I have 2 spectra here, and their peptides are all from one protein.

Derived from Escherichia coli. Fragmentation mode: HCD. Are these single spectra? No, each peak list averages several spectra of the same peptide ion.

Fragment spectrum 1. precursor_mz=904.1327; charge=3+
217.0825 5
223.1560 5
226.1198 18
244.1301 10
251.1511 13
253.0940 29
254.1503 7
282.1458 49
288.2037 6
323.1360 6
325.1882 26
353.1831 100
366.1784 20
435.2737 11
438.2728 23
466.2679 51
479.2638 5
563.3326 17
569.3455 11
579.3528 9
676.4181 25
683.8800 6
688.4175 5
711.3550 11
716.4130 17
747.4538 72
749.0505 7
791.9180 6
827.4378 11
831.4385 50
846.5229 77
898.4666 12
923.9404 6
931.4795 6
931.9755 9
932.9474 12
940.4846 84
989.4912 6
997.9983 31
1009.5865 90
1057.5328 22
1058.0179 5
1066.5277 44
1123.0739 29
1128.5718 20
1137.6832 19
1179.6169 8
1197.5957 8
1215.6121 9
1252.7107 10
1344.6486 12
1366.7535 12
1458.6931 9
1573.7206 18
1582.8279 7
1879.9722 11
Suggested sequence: Q[Gln->pyro-Glu]VAAILHDPEASENDKYVALQFLR
Certainty: 0.99
Annotated peaks: 288.20 y2, 435.27 y3, 563.33 y4, 676.42 y5, 747.45 y6, 846.52 y7, 1009.59 y8, 1137.68 y9, 569.35 y9²⁺, 1252.71 y10, 1366.75 y11, 683.88 y11²⁺, 1582.83 y13, 791.92 y13²⁺, 827.44 y14²⁺, 1879.97 y16, 940.48 y16²⁺, 998.00 y17²⁺, 1066.53 y18²⁺, 1123.07 y19²⁺, 1179.62 y20²⁺, 282.15 b3, 353.18 b4, 466.27 b5, 579.35 b6, 716.41 b7, 831.44 b8, 1057.53 b10, 1128.57 b11, 1215.61 b12, 1344.65 b13, 1458.69 b14, 1573.72 b15, 932.95 b17²⁺, 931.48 y16-H2O²⁺, 931.98 y16-NH3²⁺, 989.49 y17-NH3²⁺, 1058.02 y18-NH3²⁺, 1197.60 b12-H2O, 923.94 b17-H2O²⁺, 254.15 a3, 325.19 a4, 438.27 a5, 688.42 a7, 898.47 p-NH3³⁺, 217.08 SE internal, 223.16 LH-CO internal, 244.13 DK internal, 251.15 LH internal, 253.09 HD internal, 366.18 LHD internal, 479.26 ILHD internal

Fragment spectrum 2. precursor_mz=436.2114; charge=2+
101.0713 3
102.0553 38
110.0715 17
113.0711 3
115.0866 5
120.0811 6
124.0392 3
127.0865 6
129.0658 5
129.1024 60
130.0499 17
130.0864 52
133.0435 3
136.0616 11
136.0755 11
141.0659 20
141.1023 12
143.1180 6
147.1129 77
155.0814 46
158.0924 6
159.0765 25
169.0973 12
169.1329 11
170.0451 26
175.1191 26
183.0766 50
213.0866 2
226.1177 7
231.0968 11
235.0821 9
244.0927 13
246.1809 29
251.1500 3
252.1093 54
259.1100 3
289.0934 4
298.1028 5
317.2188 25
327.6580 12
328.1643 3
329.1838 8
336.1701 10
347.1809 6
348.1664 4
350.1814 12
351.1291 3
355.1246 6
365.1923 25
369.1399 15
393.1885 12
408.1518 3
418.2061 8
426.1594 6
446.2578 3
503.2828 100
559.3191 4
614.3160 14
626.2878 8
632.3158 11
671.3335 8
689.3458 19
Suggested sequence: Q[Gln->pyro-Glu]AGEGEAVK
Certainty: 0.99
Annotated peaks: 147.11 y1, 246.18 y2, 317.22 y3, 446.26 y4, 503.28 y5, 632.32 y6, 689.35 y7, 183.08 b2, 369.14 b4, 426.16 b5, 129.10 y1-H2O, 130.09 y1-NH3, 614.32 y6-H2O, 671.33 y7-H2O, 336.17 y7-H2O²⁺, 351.13 b4-H2O, 408.15 b5-H2O, 155.08 a2, 101.07 AG-CO internal, 129.07 AG internal, 244.09 GEG internal, 102.06 E immonium

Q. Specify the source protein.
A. Fumarate hydratase class I, anaerobic (fumB, P14407).

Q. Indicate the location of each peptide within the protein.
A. QVAAILHDPEASENDKYVALQFLR (69-92), QAGEGEAVK (352-360).

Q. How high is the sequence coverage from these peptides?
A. The sequence coverage is 33 of 548 residues, equal to 6%.